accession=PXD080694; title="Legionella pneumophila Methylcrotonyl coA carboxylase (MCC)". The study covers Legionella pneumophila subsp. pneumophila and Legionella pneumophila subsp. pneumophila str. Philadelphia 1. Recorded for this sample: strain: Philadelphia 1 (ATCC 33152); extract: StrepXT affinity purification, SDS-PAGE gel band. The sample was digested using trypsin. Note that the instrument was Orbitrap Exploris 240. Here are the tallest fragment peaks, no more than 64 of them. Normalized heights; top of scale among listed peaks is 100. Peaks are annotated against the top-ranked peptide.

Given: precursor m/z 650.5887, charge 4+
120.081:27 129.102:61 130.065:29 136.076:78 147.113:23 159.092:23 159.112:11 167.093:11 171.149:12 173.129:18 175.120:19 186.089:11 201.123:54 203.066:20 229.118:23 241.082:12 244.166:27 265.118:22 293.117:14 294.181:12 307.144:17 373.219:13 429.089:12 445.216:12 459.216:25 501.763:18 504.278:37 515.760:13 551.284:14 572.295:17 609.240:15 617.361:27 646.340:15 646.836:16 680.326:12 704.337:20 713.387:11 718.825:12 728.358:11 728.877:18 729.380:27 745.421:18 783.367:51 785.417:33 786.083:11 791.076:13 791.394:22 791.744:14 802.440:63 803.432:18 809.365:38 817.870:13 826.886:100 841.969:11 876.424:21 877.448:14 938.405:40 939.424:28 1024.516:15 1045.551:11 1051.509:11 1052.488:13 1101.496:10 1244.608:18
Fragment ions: 175.120 y1 +R, 504.278 y4 +SIE, 617.361 y5 +L, 745.421 y6 +Q, 373.219 y6++, 802.440 y7 +G, 1045.551 y9 +DK, 728.877 y12++ +FYT, 785.417 y13++ +I, 841.969 y14++ +L, 791.076 y19+++, 229.118 b2 +VE, 459.216 b7++, 515.760 b8++ +L, 572.295 b9++ +I, 728.358 b18+++, 646.836 y11-NH3++, 826.886 b13-NH3++, 201.123 a2, 646.340 precursor-NH3++++, 186.089 internal GQ, 265.118 internal YT, 120.081 imm(F), 136.076 imm(Y), 729.380 y12++ iso1
Candidate peptides:
1) VENK(cam)DHHLIFYTDKGQLSIER (prob. 30%)
2) VENKDH(cam)HLIFYTDKGQLSIER (prob. 15%)
3) VENKDHH(cam)LIFYTDKGQLSIER (prob. 15%)
4) VENKD(cam)HHLIFYTDKGQLSIER (prob. 10%)
Localization is not certain.
Observed mass: 2598.326 Da